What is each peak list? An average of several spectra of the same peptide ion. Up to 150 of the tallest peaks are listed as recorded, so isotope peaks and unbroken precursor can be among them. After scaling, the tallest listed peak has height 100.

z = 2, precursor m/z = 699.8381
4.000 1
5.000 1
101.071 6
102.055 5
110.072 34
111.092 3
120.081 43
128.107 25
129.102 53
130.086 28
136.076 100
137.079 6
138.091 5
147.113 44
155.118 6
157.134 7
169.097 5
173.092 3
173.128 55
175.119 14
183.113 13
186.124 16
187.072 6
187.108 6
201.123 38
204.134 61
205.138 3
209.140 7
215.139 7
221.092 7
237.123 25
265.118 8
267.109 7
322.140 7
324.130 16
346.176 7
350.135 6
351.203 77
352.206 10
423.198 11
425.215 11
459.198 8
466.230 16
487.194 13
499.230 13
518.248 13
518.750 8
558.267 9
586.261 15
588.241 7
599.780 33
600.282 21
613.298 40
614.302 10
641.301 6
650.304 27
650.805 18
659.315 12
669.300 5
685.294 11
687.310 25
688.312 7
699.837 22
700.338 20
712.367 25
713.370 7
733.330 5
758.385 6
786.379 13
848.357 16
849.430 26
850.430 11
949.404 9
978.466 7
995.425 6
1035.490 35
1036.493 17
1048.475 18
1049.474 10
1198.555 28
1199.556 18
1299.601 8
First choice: VTYGEHVFDFGK
Certainty: high, 99%
Close rivals: none
Calculated mass: 1397.6616 Da
Protein match: Lysine--tRNA ligase, heat inducible (lysU, P0A8N5)
Protein's organism: Escherichia coli
Annotated peaks: y1 (147.11) | y2 (204.13) | y3 (351.20) | y4 (466.23) | y5 (613.30) | y6 (712.37) | y7 (849.43) | y7++ (425.22) | y8 (978.47) | y9 (1035.49) | y9++ (518.25) | y10 (1198.56) | y10++ (599.78) | y11 (1299.60) | y11++ (650.30) | b2 (201.12) | b6 (687.31) | b7 (786.38) | b9 (1048.48) | y1-H2O (129.10) | y1-NH3 (130.09) | y2-H2O (186.12) | y2-NH3 (187.11) | y11-H2O++ (641.30) | b2-H2O (183.11) | b3-H2O (346.18) | b6-H2O (669.30) | a2 (173.13) | a6 (659.32) | a7 (758.39) | precursor++ (699.84) | int GE (187.07) | int YG (221.09) | int TY-CO (237.12) | int TY (265.12) | int EH (267.11) | int TYG (322.14) | int GEH (324.13) | int YGE (350.14) | int GEHV (423.20) | int YGEH (487.19) | int HVFD (499.23) | immonium E (102.06) | immonium H (110.07) | immonium F (120.08) | immonium Y (136.08) | immonium Y iso1 (137.08) | y2 iso1 (205.14) | y3 iso1 (352.21) | y9++ iso1 (518.75) | y10++ iso1 (600.28) | y5 iso1 (614.30) | y11++ iso1 (650.81) | b6 iso1 (688.31) | precursor++ iso1 (700.34) | y6 iso1 (713.37) | y7 iso1 (850.43) | y9 iso1 (1036.49) | b9 iso1 (1049.47) | y10 iso1 (1199.56)

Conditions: This one is from Escherichia coli. Tandem mass spectra were obtained by HCD.